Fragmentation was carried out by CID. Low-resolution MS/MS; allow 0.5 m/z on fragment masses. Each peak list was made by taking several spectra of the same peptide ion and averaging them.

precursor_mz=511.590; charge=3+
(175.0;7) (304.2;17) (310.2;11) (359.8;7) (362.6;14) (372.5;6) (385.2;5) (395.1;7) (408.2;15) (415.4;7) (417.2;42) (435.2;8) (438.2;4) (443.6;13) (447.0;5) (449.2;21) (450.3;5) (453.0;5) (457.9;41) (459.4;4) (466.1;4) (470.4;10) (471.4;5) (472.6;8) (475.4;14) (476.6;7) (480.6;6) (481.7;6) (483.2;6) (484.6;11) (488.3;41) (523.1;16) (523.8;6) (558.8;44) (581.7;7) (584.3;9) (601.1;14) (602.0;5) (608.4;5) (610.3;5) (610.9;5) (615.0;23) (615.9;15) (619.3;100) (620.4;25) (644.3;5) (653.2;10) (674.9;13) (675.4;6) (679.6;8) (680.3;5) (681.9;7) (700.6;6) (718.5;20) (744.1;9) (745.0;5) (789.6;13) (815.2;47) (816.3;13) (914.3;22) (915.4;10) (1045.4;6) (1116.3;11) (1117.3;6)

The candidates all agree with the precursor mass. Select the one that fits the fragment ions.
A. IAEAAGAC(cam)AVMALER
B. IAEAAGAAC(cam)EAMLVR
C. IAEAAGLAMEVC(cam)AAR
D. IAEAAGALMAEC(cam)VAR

A; IAEAAGAC(cam)AVMALER.

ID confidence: 99%
Explained peaks: y1 (175.0) | y2 (304.2) | y3 (417.2) | y4 (488.3) | y5 (619.3) | y5(2+) (310.2) | y6 (718.5) | y6(2+) (359.8) | y7 (789.6) | y7(2+) (395.1) | y8(2+) (475.4) | y12(2+) (610.3) | y13(2+) (674.9) | b4 (385.2) | b7 (584.3) | b8 (744.1) | b9 (815.2) | b9(2+) (408.2) | b10 (914.3) | b10(2+) (457.9) | b11 (1045.4) | b11(2+) (523.1) | b12 (1116.3) | b12(2+) (558.8) | y4-H2O (470.4) | b5-H2O (438.2) | y5 M+1 (620.4) | b8 M+1 (745.0) | b9 M+1 (816.3) | b10 M+1 (915.4) | b12 M+1 (1117.3)